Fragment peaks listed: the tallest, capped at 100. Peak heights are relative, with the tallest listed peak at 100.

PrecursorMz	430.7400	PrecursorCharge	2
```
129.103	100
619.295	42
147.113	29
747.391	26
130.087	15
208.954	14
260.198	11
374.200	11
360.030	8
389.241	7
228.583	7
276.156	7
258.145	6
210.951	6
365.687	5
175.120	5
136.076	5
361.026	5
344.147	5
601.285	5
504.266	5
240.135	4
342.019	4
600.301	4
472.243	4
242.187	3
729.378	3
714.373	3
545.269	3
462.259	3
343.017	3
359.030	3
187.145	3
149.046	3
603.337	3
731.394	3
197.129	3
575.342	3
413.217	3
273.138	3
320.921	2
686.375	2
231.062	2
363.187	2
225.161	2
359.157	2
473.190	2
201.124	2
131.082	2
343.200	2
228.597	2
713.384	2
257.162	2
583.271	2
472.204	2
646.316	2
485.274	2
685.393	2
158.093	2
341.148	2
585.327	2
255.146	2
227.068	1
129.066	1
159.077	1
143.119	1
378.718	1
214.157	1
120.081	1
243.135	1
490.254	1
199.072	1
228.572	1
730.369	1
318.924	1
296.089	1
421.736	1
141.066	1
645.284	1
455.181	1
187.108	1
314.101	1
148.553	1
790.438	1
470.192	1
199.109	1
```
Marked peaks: {"y1-H2O": 129.10, "y1-NH3": 130.09, "y1": 147.11, "b2-NH3": 225.16, "b2": 242.19, "y2-H2O": 258.15, "y2": 276.16, "internal DDL": 344.15, "internal KDD": 359.16, "y6-NH3++": 365.69, "y6++": 374.20, "y3": 389.24, "precursor-H2O++": 421.74, "b4": 472.24, "internal DDLE": 473.19, "y4": 504.27, "b5": 585.33, "y5-H2O": 601.29, "y5": 619.30, "a6": 686.38, "b6": 714.37, "y6-H2O": 729.38, "y6-NH3": 730.37, "y6": 747.39}
Assignment: LKDDLEK (99%)
Formula: C37H65N9O14; Explained intensity: 63%; Bonds covered: 6 of 6; Taxon: Homo sapiens; Precursor neutral mass: 859.465 Da; Order not shown by the fragments: none

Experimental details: The sample under study is from Homo sapiens. Sample conditions: material: stress granule immunoprecipitate; genotype: FUS P525L; treatment: anti-GFP pull-down (GFP-G3BP1); stress: sodium arsenite 0.5 mM. Digestion protease: trypsin. Instrument and fragmentation method: Orbitrap Exploris 480, HCD.